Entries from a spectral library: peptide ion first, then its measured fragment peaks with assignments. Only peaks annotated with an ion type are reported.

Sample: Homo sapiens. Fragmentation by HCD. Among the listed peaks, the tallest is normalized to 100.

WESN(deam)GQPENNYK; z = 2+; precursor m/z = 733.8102
(764.355 | 100) y6+
(159.091 | 57) Imm-W
(1151.494 | 56) y10+
(316.128 | 33) b2+
(288.133 | 26) a2+
(949.432 | 25) y8+
(538.260 | 17) y4+
(747.328 | 16) y6-NH3+
(1064.463 | 16) y9+
(129.102 | 13) y1-H2O+
(147.112 | 13) y1+
(388.145 | 11) int SN(deam)GQ
(227.102 | 10) int PE
(424.219 | 9) y3+
(875.388 | 8) y7-NH3+
(1280.529 | 8) y11+
(403.161 | 8) b3+
(310.176 | 7) y2+
(130.086 | 7) y1-NH3+
(618.248 | 7) int PENNY
(1134.465 | 7) y10-NH3+
Confidence: firm, 99%

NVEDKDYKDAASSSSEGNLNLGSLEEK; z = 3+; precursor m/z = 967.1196
(186.123 | 100) a2+
(214.118 | 48) b2+
(129.102 | 48) y1-H2O+
(662.335 | 42) y6+
(889.461 | 35) y8+
(1173.606 | 33) y11+
(775.418 | 22) y7+
(244.129 | 20) int DK
(949.412 | 18) b18++
(258.144 | 16) y2-H2O+
(1002.550 | 16) y9+
(1302.646 | 15) y12+
(147.112 | 14) y1+
(1389.682 | 13) y13+
(276.155 | 12) y2+
(343.160 | 12) b3+
(605.309 | 12) y5+
(136.076 | 12) Imm-Y
(387.188 | 12) y3-H2O+
(701.309 | 12) b6+
(864.374 | 11) b7+
Confidence: firm, 99%

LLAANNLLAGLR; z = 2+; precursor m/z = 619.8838
(1012.590 | 100) y10+
(199.180 | 83) a2+
(227.175 | 68) b2+
(941.552 | 38) y9+
(870.511 | 36) y8+
(416.259 | 32) y4+
(529.347 | 28) y5+
(298.212 | 24) b3+
(642.432 | 16) y6+
(345.224 | 9) y3+
(175.119 | 8) y1+
(756.469 | 8) y7+
Confidence: firm, 99%